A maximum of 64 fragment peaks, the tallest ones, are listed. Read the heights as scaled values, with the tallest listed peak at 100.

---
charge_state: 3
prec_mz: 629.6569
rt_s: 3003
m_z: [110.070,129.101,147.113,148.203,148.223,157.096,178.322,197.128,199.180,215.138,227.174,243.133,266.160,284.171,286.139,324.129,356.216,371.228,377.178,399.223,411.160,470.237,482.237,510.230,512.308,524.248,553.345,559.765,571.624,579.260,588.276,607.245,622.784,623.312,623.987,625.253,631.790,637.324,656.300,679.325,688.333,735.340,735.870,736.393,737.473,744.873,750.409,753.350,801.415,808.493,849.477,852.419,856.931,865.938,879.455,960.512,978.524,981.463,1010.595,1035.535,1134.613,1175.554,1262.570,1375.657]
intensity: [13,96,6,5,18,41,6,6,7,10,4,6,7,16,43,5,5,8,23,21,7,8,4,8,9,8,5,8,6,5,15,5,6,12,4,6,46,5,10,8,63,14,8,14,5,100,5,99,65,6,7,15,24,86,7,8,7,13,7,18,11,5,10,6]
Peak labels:
* 147.113 = y1
* 284.171 = y2
* 470.237 = y4
* 656.300 = y6
* 753.350 = y7
* 377.178 = y7^2
* 852.419 = y8
* 981.463 = y9
* 559.765 = y10^2
* 1175.554 = y11
* 588.276 = y11^2
* 1262.570 = y12
* 631.790 = y12^2
* 1375.657 = y13
* 688.333 = y13^2
* 744.873 = y14^2
* 801.415 = y15^2
* 865.938 = y16^2
* 157.096 = b2
* 286.139 = b3
* 399.223 = b4
* 512.308 = b5
* 1035.535 = b10
* 1134.613 = b11
* 266.160 = y2-18
* 735.340 = y7-18
* 622.784 = y12-18^2
* 679.325 = y13-18^2
* 735.870 = y14-18^2
* 856.931 = y16-18^2
* 129.101 = a2
* 371.228 = a4
* 623.987 = precursor-17^3
* 197.128 = internal-VP
* 199.180 = internal-II-28
* 215.138 = internal-EI-28
* 227.174 = internal-II
* 243.133 = internal-EI
* 324.129 = internal-GHE
* 356.216 = internal-EII
* 411.160 = internal-SGHE
* 607.245 = internal-PGEGEH
* 110.070 = imm. H
Peptide call: GVEIILSGHEVPGEGEHK
Posterior probability: 99%
Modified residues: none
Formula: C82H131N23O28
Theoretical neutral mass: 1885.9534 Da
Mass error: -2.4 ppm
Explained intensity: 86%
Cleavages seen: 14 of 17
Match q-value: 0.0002
Neutral mass: 1885.949 Da
Residues whose order the peaks leave open: G1-V2, G13-E14, G15-E16

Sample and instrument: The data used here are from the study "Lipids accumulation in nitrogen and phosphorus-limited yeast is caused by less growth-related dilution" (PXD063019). Species in the dataset: Yarrowia lipolytica and Rhodotorula toruloides. Digest: trypsin. Fragmentation: HCD.